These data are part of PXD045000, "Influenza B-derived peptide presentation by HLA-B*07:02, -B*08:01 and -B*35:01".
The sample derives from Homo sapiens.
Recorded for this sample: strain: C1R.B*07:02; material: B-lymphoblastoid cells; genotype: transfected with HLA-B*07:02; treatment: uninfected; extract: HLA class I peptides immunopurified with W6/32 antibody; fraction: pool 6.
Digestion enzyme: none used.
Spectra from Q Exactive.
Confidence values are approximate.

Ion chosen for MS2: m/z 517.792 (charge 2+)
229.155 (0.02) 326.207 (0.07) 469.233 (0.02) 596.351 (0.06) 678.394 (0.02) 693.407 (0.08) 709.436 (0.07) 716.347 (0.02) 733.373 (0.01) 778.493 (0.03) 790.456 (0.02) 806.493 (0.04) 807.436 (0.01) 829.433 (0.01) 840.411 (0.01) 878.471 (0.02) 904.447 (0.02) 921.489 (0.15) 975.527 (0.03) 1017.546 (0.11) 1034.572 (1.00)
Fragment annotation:
y6 678.394
y7 +E 807.436
y8 +A 878.471
b6 733.373
b6-NH3 716.347
b7-NH3 829.433
precursor 1034.572
Possible identities:
* RAEYGRLGL	highly likely
PTMs: none
Formula: C45H75N15O13
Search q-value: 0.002
Protein: Regulator of chromosome condensation (RCC1, P18754)
Observed mass: 1033.569 Da
Looks chimeric with: RPVKDIPPL/2 at m/z 517.82, with y2 229.155, y3 326.207, b5 596.351, b6 709.436, b7 806.493